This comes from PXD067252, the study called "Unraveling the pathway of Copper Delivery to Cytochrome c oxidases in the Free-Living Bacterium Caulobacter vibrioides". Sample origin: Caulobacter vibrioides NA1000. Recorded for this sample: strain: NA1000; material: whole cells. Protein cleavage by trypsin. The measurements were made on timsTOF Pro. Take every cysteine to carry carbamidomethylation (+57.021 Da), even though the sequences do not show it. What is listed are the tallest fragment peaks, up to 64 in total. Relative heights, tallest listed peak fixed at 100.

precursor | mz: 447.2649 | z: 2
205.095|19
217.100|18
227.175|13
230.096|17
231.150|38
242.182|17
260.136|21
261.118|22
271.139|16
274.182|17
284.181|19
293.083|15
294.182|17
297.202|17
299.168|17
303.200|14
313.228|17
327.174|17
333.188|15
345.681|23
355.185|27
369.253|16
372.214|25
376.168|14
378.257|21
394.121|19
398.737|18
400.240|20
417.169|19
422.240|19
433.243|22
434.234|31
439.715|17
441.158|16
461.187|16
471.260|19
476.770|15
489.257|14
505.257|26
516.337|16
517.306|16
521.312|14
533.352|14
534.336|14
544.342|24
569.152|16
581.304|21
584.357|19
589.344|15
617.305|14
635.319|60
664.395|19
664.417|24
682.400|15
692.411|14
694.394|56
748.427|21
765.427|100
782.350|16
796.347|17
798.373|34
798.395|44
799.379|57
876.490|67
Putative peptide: KALFTWK
Probability: 98%
Formula: C45H68N10O9; Calculated mass: 892.5171 Da; Precursor error: -2.0 ppm; Bonds covered: 5 of 6; Protein: DUF2939 domain-containing protein (CCNA_02608, A0A0H3CA78); Observed mass: 892.515 Da
Explained peaks:
205.095|19 <unknown>
217.100|18 <unknown>
227.175|13 <unknown>
230.096|17 <unknown>
231.150|38 <unknown>
242.182|17 <unknown>
260.136|21 <unknown>
261.118|22 <unknown>
271.139|16 <unknown>
274.182|17 <unknown>
284.181|19 <unknown>
293.083|15 <unknown>
294.182|17 <unknown>
297.202|17 <unknown>
299.168|17 <unknown>
303.200|14 <unknown>
313.228|17 <b3>
327.174|17 <unknown>
333.188|15 <y2>
345.681|23 <unknown>
355.185|27 <unknown>
369.253|16 <unknown>
372.214|25 <unknown>
376.168|14 <unknown>
378.257|21 <unknown>
394.121|19 <unknown>
398.737|18 <unknown>
400.240|20 <unknown>
417.169|19 <unknown>
422.240|19 <unknown>
433.243|22 <unknown>
434.234|31 <y3>
439.715|17 <unknown>
441.158|16 <unknown>
461.187|16 <unknown>
471.260|19 <unknown>
476.770|15 <unknown>
489.257|14 <unknown>
505.257|26 <unknown>
516.337|16 <unknown>
517.306|16 <unknown>
521.312|14 <unknown>
533.352|14 <unknown>
534.336|14 <unknown>
544.342|24 <unknown>
569.152|16 <unknown>
581.304|21 <y4>
584.357|19 <unknown>
589.344|15 <unknown>
617.305|14 <unknown>
635.319|60 <unknown>
664.395|19 <unknown>
664.417|24 <unknown>
682.400|15 <unknown>
692.411|14 <unknown>
694.394|56 <y5>
748.427|21 <unknown>
765.427|100 <y6>
782.350|16 <unknown>
796.347|17 <unknown>
798.373|34 <unknown>
798.395|44 <unknown>
799.379|57 <unknown>
876.490|67 <unknown>